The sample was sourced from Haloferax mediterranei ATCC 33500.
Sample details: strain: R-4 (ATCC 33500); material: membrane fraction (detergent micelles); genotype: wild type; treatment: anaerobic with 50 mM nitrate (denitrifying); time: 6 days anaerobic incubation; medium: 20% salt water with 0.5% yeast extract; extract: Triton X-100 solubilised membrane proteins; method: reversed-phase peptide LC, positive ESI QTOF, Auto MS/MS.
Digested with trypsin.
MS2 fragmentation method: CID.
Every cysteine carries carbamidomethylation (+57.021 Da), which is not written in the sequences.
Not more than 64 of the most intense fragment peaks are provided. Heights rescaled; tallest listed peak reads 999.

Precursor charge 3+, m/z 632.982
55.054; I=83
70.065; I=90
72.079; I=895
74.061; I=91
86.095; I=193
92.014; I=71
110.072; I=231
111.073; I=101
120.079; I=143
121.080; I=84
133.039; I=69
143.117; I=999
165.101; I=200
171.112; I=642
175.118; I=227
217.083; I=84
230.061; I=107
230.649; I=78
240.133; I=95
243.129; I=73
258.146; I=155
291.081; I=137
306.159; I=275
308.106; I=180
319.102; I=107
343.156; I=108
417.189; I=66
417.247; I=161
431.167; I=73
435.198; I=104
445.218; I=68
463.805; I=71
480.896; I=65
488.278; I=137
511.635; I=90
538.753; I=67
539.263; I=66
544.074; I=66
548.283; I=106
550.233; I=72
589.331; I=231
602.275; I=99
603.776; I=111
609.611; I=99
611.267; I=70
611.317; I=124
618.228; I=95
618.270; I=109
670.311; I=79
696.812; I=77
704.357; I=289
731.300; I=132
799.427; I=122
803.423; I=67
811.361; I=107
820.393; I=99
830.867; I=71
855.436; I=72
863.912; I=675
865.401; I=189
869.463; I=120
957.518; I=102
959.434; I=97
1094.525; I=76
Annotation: imm V = 72.079; imm T = 74.061; imm L/I = 86.095; imm H = 110.072; a2 = 143.117; b2 = 171.112; y1 = 175.118; internal DT = 217.083; b3-H2O = 240.133; b3 = 258.146; y3 = 417.247; y4 = 488.278; b11-H2O++ = 538.753; y5 = 589.331; y6 = 704.357; y7 = 803.423; y15++ = 820.393; y16++ = 863.912; b11 = 1094.525
Proposed sequence: AVSAVIHDDADVDTALER 90%
Chemical formula: C79H129N23O31 | Monoisotopic mass: 1895.9225 Da | Backbone bonds with an ion: 8 of 17 | Organism: Haloferax mediterranei